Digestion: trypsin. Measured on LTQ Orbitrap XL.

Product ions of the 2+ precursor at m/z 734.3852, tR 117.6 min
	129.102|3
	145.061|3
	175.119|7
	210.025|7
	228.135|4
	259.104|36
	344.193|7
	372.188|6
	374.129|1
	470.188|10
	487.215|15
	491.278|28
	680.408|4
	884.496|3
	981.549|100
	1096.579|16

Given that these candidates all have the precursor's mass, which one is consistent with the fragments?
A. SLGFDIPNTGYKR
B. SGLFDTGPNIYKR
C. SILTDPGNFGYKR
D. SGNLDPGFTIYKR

Option D, SGNLDPGFTIYKR. How many b and y ions does each candidate match? 1 for A, 2 for B, 1 for C and 10 for D.

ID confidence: 0.99
Matched peaks: b2 = 145.061, y1 = 175.119, int. NL = 228.135, b3 = 259.104, a4 = 344.193, b4 = 372.188, b5-NH3 = 470.188, b5 = 487.215, y8++ = 491.278, y5 = 680.408, y7 = 884.496, y8 = 981.549, y9 = 1096.579